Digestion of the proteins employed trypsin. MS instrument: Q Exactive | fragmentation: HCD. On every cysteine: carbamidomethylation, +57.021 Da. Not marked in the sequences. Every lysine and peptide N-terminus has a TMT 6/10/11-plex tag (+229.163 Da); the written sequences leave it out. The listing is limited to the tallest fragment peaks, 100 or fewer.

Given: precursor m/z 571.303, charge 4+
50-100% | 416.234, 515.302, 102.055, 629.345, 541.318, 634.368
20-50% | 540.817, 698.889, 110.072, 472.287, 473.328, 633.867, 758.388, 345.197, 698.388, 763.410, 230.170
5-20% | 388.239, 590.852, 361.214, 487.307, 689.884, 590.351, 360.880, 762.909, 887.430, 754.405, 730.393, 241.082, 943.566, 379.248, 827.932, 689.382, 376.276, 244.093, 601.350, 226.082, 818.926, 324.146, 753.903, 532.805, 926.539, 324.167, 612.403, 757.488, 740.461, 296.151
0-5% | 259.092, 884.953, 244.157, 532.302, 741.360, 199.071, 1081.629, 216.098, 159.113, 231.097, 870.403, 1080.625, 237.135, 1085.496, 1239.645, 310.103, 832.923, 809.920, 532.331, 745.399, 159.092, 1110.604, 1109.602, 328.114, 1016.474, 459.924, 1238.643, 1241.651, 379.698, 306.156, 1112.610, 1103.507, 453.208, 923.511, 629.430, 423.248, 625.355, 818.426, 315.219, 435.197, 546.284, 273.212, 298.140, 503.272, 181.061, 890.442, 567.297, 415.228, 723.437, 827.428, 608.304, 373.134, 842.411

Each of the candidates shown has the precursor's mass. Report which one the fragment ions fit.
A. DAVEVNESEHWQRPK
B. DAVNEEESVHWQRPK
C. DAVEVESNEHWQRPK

Pick B, DAVNEEESVHWQRPK. For the b and y ions, the match counts are 14 for A, 24 for B and 14 for C.

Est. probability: 99%
Fragment matches:
m/z 376.276: y1 +K
m/z 473.328: y2 +P
m/z 629.430: y3 +R
m/z 315.219: y3²⁺
m/z 757.488: y4 +Q
m/z 379.248: y4²⁺
m/z 943.566: y5 +W
m/z 472.287: y5²⁺
m/z 1080.625: y6 +H
m/z 540.817: y6²⁺
m/z 360.880: y6³⁺
m/z 590.351: y7²⁺ +V
m/z 633.867: y8²⁺ +S
m/z 698.388: y9²⁺ +E
m/z 762.909: y10²⁺ +E
m/z 827.428: y11²⁺ +E
m/z 345.197: b1 +D
m/z 416.234: b2 +A
m/z 515.302: b3 +V
m/z 629.345: b4 +N
m/z 758.388: b5 +E
m/z 887.430: b6 +E
m/z 1016.474: b7 +E
m/z 1103.507: b8 +S
m/z 612.403: y3-NH3
m/z 740.461: y4-NH3
m/z 926.539: y5-NH3
m/z 532.302: y6-NH3²⁺
m/z 625.355: y8-NH3²⁺
m/z 689.382: y9-H2O²⁺
m/z 753.903: y10-H2O²⁺
m/z 818.426: y11-H2O²⁺
m/z 741.360: b5-NH3
m/z 870.403: b6-NH3
m/z 1085.496: b8-H2O
m/z 388.239: a2
m/z 487.307: a3
m/z 601.350: a4
m/z 730.393: a5
m/z 216.098: internal-NE-CO
m/z 226.082: internal-NE-H2O
m/z 231.097: internal-EE-CO
m/z 237.135: internal-VH
m/z 241.082: internal-EE-H2O
m/z 244.093: internal-NE
m/z 259.092: internal-EE
m/z 296.151: internal-HW-CO
m/z 306.156: internal-SVH-H2O
m/z 324.146: internal-HW
m/z 324.167: internal-SVH
m/z 373.134: internal-NEE
m/z 453.208: internal-ESVH
m/z 608.304: internal-HWQR
m/z 102.055: imm(E)
m/z 110.072: imm(H)
m/z 159.092: imm(W)
m/z 230.170: whole tag
m/z 361.214: y6³⁺+i
m/z 532.805: y6-NH3²⁺+i
m/z 541.318: y6²⁺+i
m/z 590.852: y7²⁺+i
m/z 698.889: y9²⁺+i
m/z 1081.629: y6+i